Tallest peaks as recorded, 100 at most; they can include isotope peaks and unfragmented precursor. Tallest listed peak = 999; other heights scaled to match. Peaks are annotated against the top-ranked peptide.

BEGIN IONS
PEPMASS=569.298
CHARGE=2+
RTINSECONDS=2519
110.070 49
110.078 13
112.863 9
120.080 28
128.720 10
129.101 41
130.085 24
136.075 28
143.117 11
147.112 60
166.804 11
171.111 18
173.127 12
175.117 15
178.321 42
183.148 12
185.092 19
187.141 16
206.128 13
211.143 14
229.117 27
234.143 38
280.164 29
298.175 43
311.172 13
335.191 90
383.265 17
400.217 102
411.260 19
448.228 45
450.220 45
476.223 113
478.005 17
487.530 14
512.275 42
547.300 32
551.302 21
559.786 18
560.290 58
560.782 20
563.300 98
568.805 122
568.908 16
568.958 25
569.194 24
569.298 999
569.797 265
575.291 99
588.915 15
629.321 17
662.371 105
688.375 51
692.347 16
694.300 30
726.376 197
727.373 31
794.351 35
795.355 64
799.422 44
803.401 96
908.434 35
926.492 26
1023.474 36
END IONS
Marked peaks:
147.112: y1
234.143: y2
335.191: y3
450.220: y4
563.300: y5
662.371: y6
799.422: y7
400.217: y7++
476.223: b4
575.291: b5
688.375: b6
803.401: b7
129.101: y1-H2O
130.085: y1-NH3
311.172: a3
448.228: a4
547.300: a5
560.290: parent-H2O++
560.782: parent-NH3++
569.298: parent++
229.117: internal ID
110.070: H immonium
569.797: parent++ iso1
ID: (-17.03)-QNIHVIDTSK, confident
Modified residues: cyclisation to pyroglutamate on the N-terminus; Elemental formula: C49H80N14O17; Monoisotopic mass: 1136.5826 Da; Intensity explained: 68%; Precursor neutral mass: 1136.581 Da; Stretches of unproven order: Q1-I3

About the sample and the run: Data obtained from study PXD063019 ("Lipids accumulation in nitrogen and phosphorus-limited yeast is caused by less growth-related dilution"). The study's record names Yarrowia lipolytica and Rhodotorula toruloides. The proteins had been digested by trypsin. Fragmentation | HCD.